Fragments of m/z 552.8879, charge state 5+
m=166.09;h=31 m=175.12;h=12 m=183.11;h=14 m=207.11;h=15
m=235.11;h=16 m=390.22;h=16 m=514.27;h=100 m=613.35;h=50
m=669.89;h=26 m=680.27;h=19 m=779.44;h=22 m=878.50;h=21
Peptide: VM[+15.9949]GFDNVKQC[+57.0215]QVLSFIVHKPNQR - high, 90%
PTMs: oxidation on M2 and carbamidomethylation on C10
Molecular formula: C121H194N36O34S2
Calculated mass: 2759.4000 Da
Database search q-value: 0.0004
Residues whose order the peaks leave open: V1-N6, V7-V12, S14-I16, H18-K19, P20-Q22
Identified fragments:
m/z 514.27: y4
m/z 613.35: y10^2
m/z 669.89: y11^2
m/z 779.44: y6
m/z 878.50: y7
m/z 680.27: b6
m/z 235.11: int SF
m/z 390.22: y6^2
m/z 207.11: int SF-28
m/z 183.11: b2-64
m/z 175.12: y1

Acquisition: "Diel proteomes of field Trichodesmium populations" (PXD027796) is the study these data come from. Experimental condition: organism: Trichodesmium; material: colonies of mixed morphology; setting: open ocean surface, subtropical Atlantic; extract: SDS protein extract, tryptic digest. The enzyme used for digestion was trypsin. MS used: Q Exactive HF.